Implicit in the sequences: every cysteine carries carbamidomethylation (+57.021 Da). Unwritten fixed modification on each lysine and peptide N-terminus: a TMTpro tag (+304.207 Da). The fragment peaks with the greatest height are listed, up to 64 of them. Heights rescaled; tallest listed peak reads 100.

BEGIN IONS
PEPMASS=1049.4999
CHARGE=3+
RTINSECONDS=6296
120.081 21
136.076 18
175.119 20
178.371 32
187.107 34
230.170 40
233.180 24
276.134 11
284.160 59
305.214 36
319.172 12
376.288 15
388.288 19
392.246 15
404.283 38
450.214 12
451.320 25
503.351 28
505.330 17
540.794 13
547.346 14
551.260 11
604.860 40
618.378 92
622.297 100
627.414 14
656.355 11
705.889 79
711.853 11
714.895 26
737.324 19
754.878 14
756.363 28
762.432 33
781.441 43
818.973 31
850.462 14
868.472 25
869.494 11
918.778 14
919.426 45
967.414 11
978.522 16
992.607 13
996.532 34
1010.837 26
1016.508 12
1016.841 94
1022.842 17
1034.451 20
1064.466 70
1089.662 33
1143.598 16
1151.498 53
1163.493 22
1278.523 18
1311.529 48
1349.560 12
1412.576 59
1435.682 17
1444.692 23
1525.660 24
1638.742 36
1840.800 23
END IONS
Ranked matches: {"SLSKS(ph)DSDLLTCSPTEDATMGSR": "more likely than not", "SLS(ph)KSDSDLLTCSPTEDATMGSR": "less likely"}
Peak identities for the leading candidate:
| m/z | ion |
|---|---|
| 175.12 | y1 |
| 319.17 | y3 |
| 450.21 | y4 |
| 551.26 | y5 |
| 276.13 | y5++ |
| 622.30 | y6 |
| 737.32 | y7 |
| 967.41 | y9 |
| 1064.47 | y10 |
| 1151.50 | y11 |
| 1311.53 | y12 |
| 1412.58 | y13 |
| 1525.66 | y14 |
| 1638.74 | y15 |
| 1840.80 | y17 |
| 392.25 | b1 |
| 505.33 | b2 |
| 754.88 | b8++ |
| 547.35 | b5-H3PO4++ |
| 604.86 | b6-H3PO4++ |
| 705.89 | b8-H3PO4++ |
| 762.43 | b9-H3PO4++ |
| 818.97 | b10-H3PO4++ |
| 869.49 | b11-H3PO4++ |
| 1016.84 | p-H3PO4+++ |
| 305.21 | cleaved tag |

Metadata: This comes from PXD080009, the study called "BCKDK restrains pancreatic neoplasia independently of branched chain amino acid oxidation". Source organism: Mus musculus. The sample: material: pancreas tissue; extract: phosphopeptide enrichment (Fe-NTA). The peptides come from proteins digested with trypsin. The mass spectrometer used was Orbitrap Fusion Lumos, with HCD as the fragmentation method.